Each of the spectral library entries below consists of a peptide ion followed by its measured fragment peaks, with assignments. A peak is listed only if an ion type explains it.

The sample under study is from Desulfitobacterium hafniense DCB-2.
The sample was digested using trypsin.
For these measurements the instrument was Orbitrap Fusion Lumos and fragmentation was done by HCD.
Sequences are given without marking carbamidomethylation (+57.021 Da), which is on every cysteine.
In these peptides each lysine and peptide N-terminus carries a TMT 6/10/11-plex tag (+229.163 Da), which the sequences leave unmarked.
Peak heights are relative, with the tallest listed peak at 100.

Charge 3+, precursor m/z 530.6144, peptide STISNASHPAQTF
101.072 8 imm. Q
110.072 89 imm. H
120.082 100 imm. F
141.104 12 internal-PA-CO
166.088 82 y1
169.099 16 internal-PA
197.105 7 internal-SH-CO
202.084 6 internal-SN
225.100 6 internal-SH
230.172 16 cleaved tag
235.121 10 internal-HP
249.126 9 y2-H2O
267.137 23 y2
297.159 24 internal-PAQ
317.206 14 b1
390.259 11 a2
400.244 11 b2-H2O
418.255 79 b2
503.344 13 a3
505.272 15 b8-H2O 2+
514.278 24 b8 2+
545.278 7 y5-H2O
562.804 8 b9 2+
598.323 19 b10 2+
598.825 21 b10 2+ 13C
600.362 18 b4-H2O
618.372 26 b4
662.352 7 b11 2+
704.422 6 a5
714.405 5 b5-H2O
732.416 40 b5
775.458 8 a6
803.454 41 b6
862.491 12 a7
872.475 39 b7-H2O
890.486 91 b7
999.551 15 a8
1009.534 8 b8-H2O
1027.545 16 b8
Conf.: near certain

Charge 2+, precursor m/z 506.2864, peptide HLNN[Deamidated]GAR
110.072 17 imm. H
112.088 7 imm. R-NH3
158.094 16 y1-NH3
175.121 36 y1
229.132 9 y2-NH3
230.172 42 cleaved tag
286.153 7 y3-NH3
303.181 100 y3
339.238 15 a1
367.233 28 b1
400.198 10 y4-H2O
401.181 7 y4-NH3
418.208 21 y4
480.318 14 b2
497.771 5 precursor-NH3 2+
515.225 5 y5-NH3
594.362 10 b3
628.308 5 y6-NH3
645.337 12 y6
709.391 27 b4
766.414 11 b5
Conf.: near certain